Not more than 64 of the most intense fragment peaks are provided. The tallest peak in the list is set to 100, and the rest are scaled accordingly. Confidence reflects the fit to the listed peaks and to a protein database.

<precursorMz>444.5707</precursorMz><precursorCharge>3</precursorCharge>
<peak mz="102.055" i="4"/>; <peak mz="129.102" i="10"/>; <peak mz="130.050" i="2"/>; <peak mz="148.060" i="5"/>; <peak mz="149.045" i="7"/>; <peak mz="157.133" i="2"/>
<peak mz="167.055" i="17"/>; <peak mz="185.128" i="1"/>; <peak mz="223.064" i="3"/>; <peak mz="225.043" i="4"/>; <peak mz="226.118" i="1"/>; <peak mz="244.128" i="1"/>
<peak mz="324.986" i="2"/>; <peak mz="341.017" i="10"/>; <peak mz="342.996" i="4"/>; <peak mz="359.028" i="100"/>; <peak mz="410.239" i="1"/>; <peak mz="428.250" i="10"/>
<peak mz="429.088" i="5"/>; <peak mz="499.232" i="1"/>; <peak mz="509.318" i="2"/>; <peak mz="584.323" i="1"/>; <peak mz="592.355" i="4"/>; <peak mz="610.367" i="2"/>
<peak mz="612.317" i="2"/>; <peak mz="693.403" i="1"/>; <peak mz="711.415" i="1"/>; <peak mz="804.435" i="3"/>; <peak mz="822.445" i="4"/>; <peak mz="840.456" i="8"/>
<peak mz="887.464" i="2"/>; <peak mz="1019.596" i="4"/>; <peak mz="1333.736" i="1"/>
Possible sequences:
- LAKDPRIAATM(ox)E (confidence 0.90)
Chemical formula: C56H98N16O19S
Calculated mass: 1330.6915 Da
Cleavages seen: 3 of 11
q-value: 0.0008
Observed mass: 1330.690 Da
Order not fixed by the main ion series: L1-A2, K3-D4, P5-M11
Identified fragments: {"148.060": "y1", "185.128": "b2", "428.250": "b4", "130.050": "y1-H2O", "840.456": "y8-CH4SO", "410.239": "b4-H2O", "1019.596": "b10-H2O", "584.323": "b11-NH3++", "157.133": "a2", "102.055": "imm. E"}

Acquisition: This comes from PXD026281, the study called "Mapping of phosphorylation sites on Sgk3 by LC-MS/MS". This one is from Homo sapiens. The study maps phosphorylation sites on recombinant human Sgk3 kinase purified from two expression hosts, insect Sf9 cells and human HEK 293T cells, to check stimulation loop, turn motif and hydrophobic motif phosphorylation. Each purified protein was digested with GluC and analysed by LC-MS/MS. Conditions of this sample: strain: HEK 293T cells (expression host); material: purified recombinant Sgk3 protein; extract: GluC digest. Proteins were cut into peptides with Glu-C. The instrument used was Q Exactive. Fragment m/z values are singly charged equivalents where a charge could be assigned, and as recorded otherwise.